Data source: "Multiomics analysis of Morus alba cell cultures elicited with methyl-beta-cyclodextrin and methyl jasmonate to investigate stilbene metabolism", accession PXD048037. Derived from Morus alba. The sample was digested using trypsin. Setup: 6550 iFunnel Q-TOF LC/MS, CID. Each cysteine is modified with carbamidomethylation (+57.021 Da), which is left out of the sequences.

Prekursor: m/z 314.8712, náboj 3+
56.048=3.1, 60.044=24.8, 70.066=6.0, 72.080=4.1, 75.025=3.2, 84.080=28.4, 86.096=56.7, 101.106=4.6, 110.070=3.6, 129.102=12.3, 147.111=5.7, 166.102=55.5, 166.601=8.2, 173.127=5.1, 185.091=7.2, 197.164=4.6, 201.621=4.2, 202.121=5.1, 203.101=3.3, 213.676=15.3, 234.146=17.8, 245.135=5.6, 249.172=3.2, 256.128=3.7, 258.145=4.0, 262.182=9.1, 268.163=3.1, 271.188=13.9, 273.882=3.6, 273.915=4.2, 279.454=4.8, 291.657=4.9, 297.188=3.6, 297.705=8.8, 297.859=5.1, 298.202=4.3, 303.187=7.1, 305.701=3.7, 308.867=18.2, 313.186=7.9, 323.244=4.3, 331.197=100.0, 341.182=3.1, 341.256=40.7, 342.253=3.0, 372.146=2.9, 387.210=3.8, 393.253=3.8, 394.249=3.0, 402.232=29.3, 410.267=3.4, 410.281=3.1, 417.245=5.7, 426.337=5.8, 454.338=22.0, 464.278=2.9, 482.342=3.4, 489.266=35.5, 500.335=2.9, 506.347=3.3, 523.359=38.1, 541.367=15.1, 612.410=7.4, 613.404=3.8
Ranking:
1. KVIISAPSK (99%)
Modified residues: none; Elemental formula: C43H79N11O12; Calculated monoisotopic mass: 941.5910 Da; Explained intensity: 79%; Cleavages seen: 6 of 8; Measured neutral mass: 941.592 Da; Residues the ladder does not order: K1-I3
Peak annotations: {"147.111": "y1", "234.146": "y2", "331.197": "y3", "166.102": "y3^2", "402.232": "y4", "201.621": "y4^2", "489.266": "y5", "245.135": "y5^2", "341.256": "b3", "454.338": "b4", "541.367": "b5", "271.188": "b5^2", "612.410": "b6", "129.102": "y1-H2O", "313.186": "y3-H2O", "323.244": "b3-H2O", "523.359": "b5-H2O", "262.182": "b5-H2O^2", "297.705": "b6-H2O^2", "101.106": "a1", "308.867": "parent-H2O^3", "185.091": "int(PS)", "256.128": "int(SAP)", "60.044": "Imm-S", "70.066": "Imm-P", "72.080": "Imm-V", "84.080": "Imm-K-NH3", "86.096": "Imm-L/I"}